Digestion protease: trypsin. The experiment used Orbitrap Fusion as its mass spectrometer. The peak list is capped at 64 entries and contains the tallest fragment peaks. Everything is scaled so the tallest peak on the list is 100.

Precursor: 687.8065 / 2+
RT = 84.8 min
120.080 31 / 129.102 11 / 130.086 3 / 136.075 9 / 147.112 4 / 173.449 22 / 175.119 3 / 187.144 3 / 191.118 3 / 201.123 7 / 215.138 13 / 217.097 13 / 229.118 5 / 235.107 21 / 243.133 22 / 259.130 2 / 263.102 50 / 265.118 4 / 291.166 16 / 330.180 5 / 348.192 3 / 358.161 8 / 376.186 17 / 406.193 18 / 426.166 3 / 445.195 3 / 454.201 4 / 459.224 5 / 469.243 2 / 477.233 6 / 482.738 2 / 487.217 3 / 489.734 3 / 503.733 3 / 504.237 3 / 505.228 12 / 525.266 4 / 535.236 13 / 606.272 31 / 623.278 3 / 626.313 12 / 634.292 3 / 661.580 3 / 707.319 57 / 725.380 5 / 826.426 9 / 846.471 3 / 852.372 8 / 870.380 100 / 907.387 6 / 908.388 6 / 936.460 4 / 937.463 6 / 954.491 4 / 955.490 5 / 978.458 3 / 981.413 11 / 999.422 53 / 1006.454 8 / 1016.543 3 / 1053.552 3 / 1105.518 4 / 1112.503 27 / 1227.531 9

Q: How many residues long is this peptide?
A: Residue count: 12.

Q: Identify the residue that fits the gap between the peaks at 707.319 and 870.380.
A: Gap 163.061: tyrosine (Y), residue mass 163.063.

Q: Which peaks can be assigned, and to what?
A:
870.380	y8
707.319	y7
999.422	y9
263.102	b2
120.080	immonium F
606.272	y6
1112.503	y10
243.133	LE internal
235.107	a2
406.193	y4
376.186	b3
291.166	y3
535.236	y5
215.138	LE-CO internal
505.228	b4
981.413	y9-H2O
129.102	y1-H2O
136.075	immonium Y
1227.531	y11
358.161	DLE internal
852.372	y8-H2O
201.123	DL-CO internal
477.233	a4
229.118	DL internal
147.112	y1
265.118	YT internal
487.217	b4-H2O
348.192	a3
130.086	y1-NH3

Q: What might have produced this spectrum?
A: FDLEYTAEDGSK
Estimated confidence: 0.99
Not ruled out: nothing close
Further peaks fit a co-eluting peptide: AGSDERYQVVQTVTGGYTK (3+), giving y5 525.266, y6 626.313, y7 725.380, y8 826.426, b8 907.387, y9 954.491, b9 1006.454, y10 1053.552, b10 1105.518